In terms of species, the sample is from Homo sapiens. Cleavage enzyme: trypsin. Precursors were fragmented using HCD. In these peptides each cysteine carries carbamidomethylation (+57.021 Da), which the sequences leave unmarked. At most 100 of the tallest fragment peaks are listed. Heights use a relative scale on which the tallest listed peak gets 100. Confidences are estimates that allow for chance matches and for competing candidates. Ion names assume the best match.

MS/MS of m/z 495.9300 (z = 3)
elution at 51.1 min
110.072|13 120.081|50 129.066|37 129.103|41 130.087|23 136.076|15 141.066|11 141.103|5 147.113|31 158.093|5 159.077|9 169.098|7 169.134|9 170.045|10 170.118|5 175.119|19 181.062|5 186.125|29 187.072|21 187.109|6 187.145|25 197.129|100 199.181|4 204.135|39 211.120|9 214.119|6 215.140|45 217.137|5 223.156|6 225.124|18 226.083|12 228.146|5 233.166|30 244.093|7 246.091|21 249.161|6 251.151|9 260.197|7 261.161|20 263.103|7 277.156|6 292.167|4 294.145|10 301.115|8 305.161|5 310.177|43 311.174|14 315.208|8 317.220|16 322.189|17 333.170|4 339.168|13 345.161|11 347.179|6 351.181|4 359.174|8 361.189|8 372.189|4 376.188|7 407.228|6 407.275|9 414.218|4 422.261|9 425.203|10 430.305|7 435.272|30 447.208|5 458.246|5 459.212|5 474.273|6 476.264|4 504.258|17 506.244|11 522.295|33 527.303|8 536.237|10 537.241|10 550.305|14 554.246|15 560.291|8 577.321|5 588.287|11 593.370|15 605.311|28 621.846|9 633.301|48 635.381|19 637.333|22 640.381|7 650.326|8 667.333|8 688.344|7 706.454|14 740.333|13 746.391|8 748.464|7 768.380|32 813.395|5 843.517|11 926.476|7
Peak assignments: y1 147.113; y2 310.177; y3 425.203; y4 554.246; y5 667.333; y6 768.380; b2 261.161; b4 506.244; b5 605.311; y1-H2O 129.103; y1-NH3 130.087; y2-H2O 292.167; y4-H2O 536.237; b5-NH3 588.287; a2 233.166; a5 577.321; internal-MNV 345.161; internal-LMN 359.174; internal-LMNV 458.246; internal-TIED 459.212; F immonium 120.081; Y immonium 136.076
Leading candidate: FLMNVITIEDYK
ID confidence: 99%
Elemental formula: C69H108N14O20S; Theoretical neutral mass: 1484.7585 Da; Protein's organism: Homo sapiens; Precursor neutral mass: 1484.768 Da; Order taken from the database: F1-L2, M3-N4